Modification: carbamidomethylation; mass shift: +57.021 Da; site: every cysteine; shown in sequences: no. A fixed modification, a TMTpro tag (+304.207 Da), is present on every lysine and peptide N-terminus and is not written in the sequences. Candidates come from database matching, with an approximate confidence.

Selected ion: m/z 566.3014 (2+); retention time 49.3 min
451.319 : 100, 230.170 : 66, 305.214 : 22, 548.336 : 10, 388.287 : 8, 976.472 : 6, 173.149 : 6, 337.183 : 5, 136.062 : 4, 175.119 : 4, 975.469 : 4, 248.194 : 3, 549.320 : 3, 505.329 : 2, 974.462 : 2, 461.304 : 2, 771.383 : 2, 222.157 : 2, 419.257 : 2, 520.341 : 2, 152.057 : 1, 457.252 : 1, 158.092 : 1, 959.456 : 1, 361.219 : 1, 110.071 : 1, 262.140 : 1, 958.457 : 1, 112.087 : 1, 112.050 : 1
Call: SYSEVSR
ID confidence: 90%
Close rivals: none in contention
Share of listed intensity explained: 12%
Bond coverage: 2 of 6
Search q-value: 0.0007
Protein: Starch-binding domain-containing protein 1 (STBD1, O95210)
Species: Homo sapiens
Neutral mass: 1130.588 Da
Order taken from the database: S1-E4, V5-S6
Interpreted peaks: 305.214 whole tag; 175.119 y1; 771.383 b4; 158.092 y1-NH3; 361.219 y3; 112.087 immonium R-NH3

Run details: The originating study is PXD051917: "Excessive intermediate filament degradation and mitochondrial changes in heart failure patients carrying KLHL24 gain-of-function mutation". Material from Homo sapiens was analysed. Cardiomyocytes were lysed in SDS, reduced, alkylated, digested with trypsin, labelled with TMTpro, pooled and split into 20 high-pH fractions. FFPE heart tissue was digested label-free. Both were run on nanoLC C18 with Orbitrap Exploris 480 DDA. Digest: trypsin. The instrument was Orbitrap Exploris 480, and the fragmentation method was HCD.